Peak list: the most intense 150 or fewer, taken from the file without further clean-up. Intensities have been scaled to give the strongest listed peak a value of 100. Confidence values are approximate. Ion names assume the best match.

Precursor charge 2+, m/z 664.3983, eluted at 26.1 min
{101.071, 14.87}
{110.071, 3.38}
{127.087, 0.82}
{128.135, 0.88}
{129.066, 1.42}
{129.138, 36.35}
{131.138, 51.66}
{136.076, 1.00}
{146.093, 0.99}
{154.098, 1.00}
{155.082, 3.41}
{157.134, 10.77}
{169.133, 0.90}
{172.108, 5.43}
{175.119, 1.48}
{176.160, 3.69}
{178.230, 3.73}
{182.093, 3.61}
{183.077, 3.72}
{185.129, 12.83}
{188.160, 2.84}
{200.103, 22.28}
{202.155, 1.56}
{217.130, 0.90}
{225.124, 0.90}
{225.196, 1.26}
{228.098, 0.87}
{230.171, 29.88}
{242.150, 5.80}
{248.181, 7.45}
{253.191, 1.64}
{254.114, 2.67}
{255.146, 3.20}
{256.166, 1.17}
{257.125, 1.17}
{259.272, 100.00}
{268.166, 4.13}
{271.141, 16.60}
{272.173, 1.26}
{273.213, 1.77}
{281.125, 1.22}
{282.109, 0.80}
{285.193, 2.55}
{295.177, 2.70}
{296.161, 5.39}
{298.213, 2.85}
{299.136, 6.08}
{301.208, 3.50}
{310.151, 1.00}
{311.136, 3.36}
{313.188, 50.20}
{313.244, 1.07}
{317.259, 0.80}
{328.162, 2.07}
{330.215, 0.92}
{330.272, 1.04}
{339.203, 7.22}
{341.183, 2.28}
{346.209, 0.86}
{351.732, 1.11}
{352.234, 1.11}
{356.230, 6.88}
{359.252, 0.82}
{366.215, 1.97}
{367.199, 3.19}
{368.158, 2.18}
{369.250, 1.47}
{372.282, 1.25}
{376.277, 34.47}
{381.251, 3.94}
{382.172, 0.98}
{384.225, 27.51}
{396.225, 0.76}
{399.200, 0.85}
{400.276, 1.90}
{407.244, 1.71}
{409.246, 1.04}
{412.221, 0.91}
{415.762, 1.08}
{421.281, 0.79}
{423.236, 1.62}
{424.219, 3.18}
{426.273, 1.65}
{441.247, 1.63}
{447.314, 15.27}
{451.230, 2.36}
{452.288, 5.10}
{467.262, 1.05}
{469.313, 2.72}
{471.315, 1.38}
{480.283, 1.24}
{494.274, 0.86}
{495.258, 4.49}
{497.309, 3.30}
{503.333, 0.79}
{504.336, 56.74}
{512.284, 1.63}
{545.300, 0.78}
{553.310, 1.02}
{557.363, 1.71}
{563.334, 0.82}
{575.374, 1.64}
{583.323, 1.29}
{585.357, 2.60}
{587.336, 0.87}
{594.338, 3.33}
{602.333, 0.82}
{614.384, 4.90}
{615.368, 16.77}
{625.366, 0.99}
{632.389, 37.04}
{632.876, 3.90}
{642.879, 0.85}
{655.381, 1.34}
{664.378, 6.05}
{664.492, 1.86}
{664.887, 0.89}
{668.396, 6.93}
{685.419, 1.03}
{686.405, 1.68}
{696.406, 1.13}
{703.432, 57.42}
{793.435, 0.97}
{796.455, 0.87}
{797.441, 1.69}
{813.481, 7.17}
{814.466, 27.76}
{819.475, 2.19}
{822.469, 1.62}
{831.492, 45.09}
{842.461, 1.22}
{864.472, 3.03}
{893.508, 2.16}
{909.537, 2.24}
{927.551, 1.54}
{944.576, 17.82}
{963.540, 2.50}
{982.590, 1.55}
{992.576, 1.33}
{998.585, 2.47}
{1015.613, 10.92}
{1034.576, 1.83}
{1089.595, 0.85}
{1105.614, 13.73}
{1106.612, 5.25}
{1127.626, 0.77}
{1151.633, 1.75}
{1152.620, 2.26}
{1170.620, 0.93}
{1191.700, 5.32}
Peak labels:
- 101.071: immonium Q
- 128.135: reporter ion
- 129.066: int GA
- 129.138: reporter ion
- 131.138: reporter ion
- 157.134: a2+
- 172.108: int AQ-CO
- 185.129: b2+
- 200.103: int AQ
- 230.171: intact tag
- 242.150: int IQ
- 257.125: int AQG
- 271.141: int AQA
- 285.193: a3+
- 295.177: b3-H2O+
- 296.161: b3-NH3+
- 313.188: b3+
- 328.162: int QAQ
- 356.230: a4+
- 359.252: y1-NH3+
- 366.215: b4-H2O+
- 367.199: b4-NH3+
- 376.277: y1+
- 384.225: b4+
- 441.247: int QAIQ
- 447.314: y2+
- 469.313: a5+
- 480.283: b5-NH3+
- 497.309: b5+
- 504.336: y3+
- 614.384: y4-H2O+
- 615.368: y4-NH3+
- 625.366: b6+
- 632.389: y4+
- 686.405: y5-NH3+
- 696.406: b7+
- 703.432: y5+
- 814.466: y6-NH3+
- 831.492: y6+
- 927.551: y7-NH3+
- 944.576: y7+
- 998.585: y8-NH3+
- 1015.613: y8+
Best candidate: LAQAIQAQGAK[TMT6plex] (confident)
Elemental formula: C55[13C]4H103N16[15N]O17
Precursor error: -0.1 ppm
Matched intensity: 66%
Bonds covered: 9 of 10
Protein match: Probable NADH-dependent flavin oxidoreductase YqiG (yqiG, P54524)
Residues: 90-100
Species: Bacillus subtilis
Neutral mass: 1326.782 Da
Order not fixed by the main ion series: L1-A2

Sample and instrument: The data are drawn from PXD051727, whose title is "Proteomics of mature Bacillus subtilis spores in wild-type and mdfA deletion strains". Material from Bacillus subtilis PY79 was analysed. Recorded for this sample: strain: PY79; material: mature spores; extract: high pH reversed-phase peptide fraction; fraction: 4. Proteolysis was carried out with trypsin. Instrument of acquisition: Orbitrap Fusion.